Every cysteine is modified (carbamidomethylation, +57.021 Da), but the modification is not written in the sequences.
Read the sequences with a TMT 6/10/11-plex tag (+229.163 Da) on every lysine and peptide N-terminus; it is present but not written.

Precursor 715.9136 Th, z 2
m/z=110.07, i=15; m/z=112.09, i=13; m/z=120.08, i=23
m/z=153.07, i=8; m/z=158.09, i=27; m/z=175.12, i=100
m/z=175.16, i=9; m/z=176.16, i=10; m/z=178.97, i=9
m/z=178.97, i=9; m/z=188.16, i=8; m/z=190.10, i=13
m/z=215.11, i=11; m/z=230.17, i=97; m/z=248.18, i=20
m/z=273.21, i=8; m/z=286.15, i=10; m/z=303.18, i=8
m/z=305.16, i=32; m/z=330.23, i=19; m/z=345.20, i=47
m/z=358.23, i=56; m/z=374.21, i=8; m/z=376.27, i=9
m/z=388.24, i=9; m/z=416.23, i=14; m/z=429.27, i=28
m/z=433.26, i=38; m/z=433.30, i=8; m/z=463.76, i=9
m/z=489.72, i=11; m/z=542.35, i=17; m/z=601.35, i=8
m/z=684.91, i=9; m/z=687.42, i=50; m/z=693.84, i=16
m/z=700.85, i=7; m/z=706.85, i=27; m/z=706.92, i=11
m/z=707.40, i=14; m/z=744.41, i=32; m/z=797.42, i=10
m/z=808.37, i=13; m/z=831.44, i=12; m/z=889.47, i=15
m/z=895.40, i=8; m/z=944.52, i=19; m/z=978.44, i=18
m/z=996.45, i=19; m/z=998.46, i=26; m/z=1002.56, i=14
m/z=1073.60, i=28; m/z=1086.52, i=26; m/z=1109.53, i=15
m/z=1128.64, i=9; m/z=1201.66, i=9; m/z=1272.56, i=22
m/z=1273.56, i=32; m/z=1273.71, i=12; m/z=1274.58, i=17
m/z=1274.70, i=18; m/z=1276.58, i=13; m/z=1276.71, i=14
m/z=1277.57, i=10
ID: QALSDSLLAAGR
Match probability: 0.99
PTMs: only the fixed ones | Precursor mass error: +2.4 ppm | Intensity explained: 47% | Bonds covered: 9 of 11
Explained peaks:
y1	175.12
y3	303.18
y4	374.21
y7	687.42
y9	889.47
y10	1002.56
y11	1073.60
b1	358.23
b2	429.27
b3	542.35
b5	744.41
b6	831.44
b7	944.52
b9	1128.64
y1-NH3	158.09
y2-NH3	215.11
y3-NH3	286.15
a1	330.23
precursor-NH3(2+)	707.40
R-NH3 immonium	112.09
intact tag	230.17

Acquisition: Sample from Oceanidesulfovibrio marinus. Sample conditions: run type: fraction series; strain: CS1; material: cells. Digestion: trypsin. Mass spectrometer: Q Exactive Plus. Fragmentation method: HCD.